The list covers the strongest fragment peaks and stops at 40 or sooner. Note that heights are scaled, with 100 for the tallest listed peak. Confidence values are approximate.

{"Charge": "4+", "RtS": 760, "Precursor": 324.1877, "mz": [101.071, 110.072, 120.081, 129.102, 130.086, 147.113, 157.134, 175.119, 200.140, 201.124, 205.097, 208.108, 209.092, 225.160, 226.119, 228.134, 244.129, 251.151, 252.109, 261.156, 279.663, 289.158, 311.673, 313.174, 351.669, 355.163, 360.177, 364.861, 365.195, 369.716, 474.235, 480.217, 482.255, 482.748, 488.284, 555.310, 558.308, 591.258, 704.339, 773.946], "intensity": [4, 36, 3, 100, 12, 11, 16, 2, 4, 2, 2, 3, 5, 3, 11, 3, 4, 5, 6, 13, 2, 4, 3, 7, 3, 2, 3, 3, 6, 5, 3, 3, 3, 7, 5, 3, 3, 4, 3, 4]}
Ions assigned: imm(Q) at 101.071, imm(H) at 110.072, y1-H2O+ at 129.102, y1-NH3+ at 130.086, y1+ at 147.113, a2+ at 157.134, y2-NH3+ at 244.129, y2+ at 261.156, y5++ at 313.174, int. LHN at 365.195, y6++ at 369.716, int. DLHN at 480.217, y8-H2O++ at 482.255, y8-NH3++ at 482.748, y4+ at 488.284, y9++ at 555.310
Peptide: ALKQDLHNINK
Assignment confidence: very strong, 99%
Modified residues: none
Calculated mass: 1292.7201 Da
Error: +1.2 ppm
Backbone bonds with an ion: 6 of 10
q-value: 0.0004
Measured neutral mass: 1292.722 Da

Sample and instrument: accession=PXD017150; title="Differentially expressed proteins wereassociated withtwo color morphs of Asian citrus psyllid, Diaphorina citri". In terms of species, the sample is from Diaphorina citri. The peptides result from digestion with trypsin. Instrument | Q Exactive.